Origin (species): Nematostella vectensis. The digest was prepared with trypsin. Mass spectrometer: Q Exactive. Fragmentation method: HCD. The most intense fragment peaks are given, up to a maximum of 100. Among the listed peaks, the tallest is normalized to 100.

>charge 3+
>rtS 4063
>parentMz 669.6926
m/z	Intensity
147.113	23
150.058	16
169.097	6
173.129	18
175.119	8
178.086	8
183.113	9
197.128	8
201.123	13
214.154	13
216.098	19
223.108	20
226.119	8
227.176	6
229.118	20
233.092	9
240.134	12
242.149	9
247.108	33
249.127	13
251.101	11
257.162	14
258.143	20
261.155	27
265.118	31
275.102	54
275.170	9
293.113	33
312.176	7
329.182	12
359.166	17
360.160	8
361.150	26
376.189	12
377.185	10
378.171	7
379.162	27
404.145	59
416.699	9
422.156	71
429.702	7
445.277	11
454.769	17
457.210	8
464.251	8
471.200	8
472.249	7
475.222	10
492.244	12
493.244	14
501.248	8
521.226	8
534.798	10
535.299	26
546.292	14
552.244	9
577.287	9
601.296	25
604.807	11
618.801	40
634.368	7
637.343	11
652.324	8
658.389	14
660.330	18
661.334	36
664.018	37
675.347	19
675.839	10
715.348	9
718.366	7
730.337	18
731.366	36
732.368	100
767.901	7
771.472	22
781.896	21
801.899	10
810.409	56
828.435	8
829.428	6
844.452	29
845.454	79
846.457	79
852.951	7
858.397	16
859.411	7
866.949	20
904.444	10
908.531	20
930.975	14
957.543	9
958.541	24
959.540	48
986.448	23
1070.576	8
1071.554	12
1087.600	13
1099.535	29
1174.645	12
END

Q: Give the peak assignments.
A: {"147.113": "y1", "257.162": "y2-H2O", "258.143": "y2-NH3", "275.170": "y2", "359.166": "b3", "429.702": "b7(2+)", "445.277": "y4", "454.769": "y8(2+)", "472.249": "b4", "601.296": "b5", "618.801": "b10(2+)", "658.389": "y6", "664.018": "p-NH3(3+)", "675.347": "b11(2+)", "730.337": "b6", "732.368": "b12(2+)", "771.472": "y7", "781.896": "b13(2+)", "801.899": "b14-NH3(2+)", "810.409": "b14(2+)", "858.397": "b7", "866.949": "b15(2+)", "908.531": "y8", "930.975": "b16(2+)", "986.448": "b8", "1099.535": "b9"}

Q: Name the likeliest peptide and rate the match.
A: RSDLEEQQLHLNVGLQK, 99%
Looks chimeric with: YSQILANGLDNK, charge 2, m/z 668.35; its peaks: b2 251.101, y2 261.155, b3 379.162, b4 492.244, y5 546.292, y6 660.330, y7 731.366, y8 844.452, y9 957.543